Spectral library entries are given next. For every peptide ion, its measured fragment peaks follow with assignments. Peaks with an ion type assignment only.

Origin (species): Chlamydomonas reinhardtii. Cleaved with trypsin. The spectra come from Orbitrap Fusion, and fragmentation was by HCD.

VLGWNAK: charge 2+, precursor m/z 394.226
[
129.102;21 y1-H2O
130.086;8 y1-NH3
147.113;10 y1
159.091;9 Imm-W
185.165;70 a2
200.139;6 y2-H2O
213.159;15 b2
216.113;5 internal GW-CO
218.150;14 y2
244.108;18 internal GW
315.166;15 y3-NH3
332.192;30 y3
344.693;5 y6 2+
358.150;18 internal GWN
429.187;9 internal GWNA
518.272;6 y4
558.267;4 y5-NH3
575.293;100 y5
688.377;34 y6
]
Conf.: high

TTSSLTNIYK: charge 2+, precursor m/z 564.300
[
129.102;13 y1-H2O
130.086;33 y1-NH3
136.076;14 Imm-Y
147.113;8 y1
175.108;51 a2
185.092;17 b2-H2O
203.103;33 b2
272.124;7 b3-H2O
310.176;18 y2
329.182;7 internal LTN
423.260;10 y3
454.246;9 y8-H2O 2+
537.302;7 y4
555.294;6 p-H2O 2+
638.351;24 y5
751.435;13 y6
838.466;24 y7
925.499;100 y8
1026.547;7 y9
]
Conf.: high